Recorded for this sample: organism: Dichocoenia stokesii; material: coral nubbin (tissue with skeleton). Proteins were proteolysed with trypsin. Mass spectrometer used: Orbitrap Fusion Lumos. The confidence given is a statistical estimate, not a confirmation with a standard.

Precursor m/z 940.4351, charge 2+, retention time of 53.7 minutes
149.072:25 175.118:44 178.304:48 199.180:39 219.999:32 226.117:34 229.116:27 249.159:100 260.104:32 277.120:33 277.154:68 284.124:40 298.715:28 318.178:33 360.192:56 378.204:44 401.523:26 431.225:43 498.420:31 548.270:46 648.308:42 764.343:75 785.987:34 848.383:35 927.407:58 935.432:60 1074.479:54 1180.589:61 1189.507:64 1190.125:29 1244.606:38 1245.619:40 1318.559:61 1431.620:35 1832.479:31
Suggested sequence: LYTAIEDFYSEETGNK
Confidence: 0.99
Modifications: none
Theoretical neutral mass: 1878.8523 Da
Precursor error: +1.8 ppm
Bonds covered: 10 of 15
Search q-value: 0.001
Neutral mass: 1878.856 Da
Annotation: a_2 at 249.159 | b_2 at 277.154 | y_3 at 318.178 | b_3-18 at 360.192 | b_3 at 378.204 | b_4-18 at 431.225 | y_5 at 548.270 | y_7 at 764.343 | y_8 at 927.407 | y_9 at 1074.479 | y_10 at 1189.507 | y_11 at 1318.559 | y_12 at 1431.620